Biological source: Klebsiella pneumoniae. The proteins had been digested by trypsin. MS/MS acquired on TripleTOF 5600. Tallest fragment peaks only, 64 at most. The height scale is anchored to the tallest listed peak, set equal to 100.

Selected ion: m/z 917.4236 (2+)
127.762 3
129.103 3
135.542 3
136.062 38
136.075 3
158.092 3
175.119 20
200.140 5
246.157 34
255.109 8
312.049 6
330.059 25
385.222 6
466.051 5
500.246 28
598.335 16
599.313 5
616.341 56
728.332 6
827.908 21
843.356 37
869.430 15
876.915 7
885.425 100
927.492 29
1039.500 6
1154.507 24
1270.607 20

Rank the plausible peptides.
DRLDNNDM(+15.99)IDQLEAR
ID confidence: 0.99
Alternative assignments: none

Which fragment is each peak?
y1-NH3 (158.092), y1 (175.119), y2 (246.157), b2-NH3 (255.109), b3 (385.222), b4 (500.246), y5-H2O (598.335), y5-NH3 (599.313), y5 (616.341), b6 (728.332), b7 (843.356), p-CH4SO++ (885.425), y8-CH4SO (927.492), b10-CH4SO (1154.507), y11-CH4SO (1270.607)